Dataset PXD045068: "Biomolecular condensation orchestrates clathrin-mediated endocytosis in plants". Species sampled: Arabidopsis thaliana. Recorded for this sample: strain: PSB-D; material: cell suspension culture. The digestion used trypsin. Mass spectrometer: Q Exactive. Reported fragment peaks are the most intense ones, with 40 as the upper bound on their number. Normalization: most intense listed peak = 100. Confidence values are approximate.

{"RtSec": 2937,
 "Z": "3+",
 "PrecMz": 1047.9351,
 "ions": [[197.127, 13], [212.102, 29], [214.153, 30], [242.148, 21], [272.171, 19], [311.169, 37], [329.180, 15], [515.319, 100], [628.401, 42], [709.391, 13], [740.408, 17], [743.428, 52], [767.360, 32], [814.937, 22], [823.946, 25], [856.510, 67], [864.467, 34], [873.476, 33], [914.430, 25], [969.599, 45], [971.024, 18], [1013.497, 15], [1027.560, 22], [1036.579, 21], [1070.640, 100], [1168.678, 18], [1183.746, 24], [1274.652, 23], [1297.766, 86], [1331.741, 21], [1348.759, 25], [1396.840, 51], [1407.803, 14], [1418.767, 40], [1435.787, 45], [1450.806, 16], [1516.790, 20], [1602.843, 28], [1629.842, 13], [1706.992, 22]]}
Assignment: QISPVPIHLSIYSPNVVNLTLIDLPGLTK
Probability: 0.99
Mods: none | Formula: C146H241N35O41 | Error: -0.5 ppm | Cleavages seen: 13 of 28 | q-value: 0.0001 | Precursor neutral mass: 3140.783 Da | Residues the ladder does not order: Q1-I2, P4-Y12, P14-N15, N18-L19, P25-K29
Explained peaks: 197.13 (int. PV), 212.10 (int. PN), 214.15 (a2), 242.15 (b2), 311.17 (b3-18), 329.18 (b3), 515.32 (y5), 628.40 (y6), 709.39 (b13-18^2), 743.43 (y7), 814.94 (b15-18^2), 823.95 (b15^2), 856.51 (y8), 864.47 (b16-18^2), 873.48 (b16^2), 969.60 (y9), 971.02 (b18-18^2), 1027.56 (b19-18^2), 1036.58 (b19^2), 1070.64 (y10), 1168.68 (b11-17), 1297.77 (y12), 1331.74 (b12-17), 1348.76 (b12), 1396.84 (y13), 1407.80 (a13), 1418.77 (b13-17), 1435.79 (b13), 1450.81 (y27^2), 1629.84 (b15-17), 1706.99 (y16)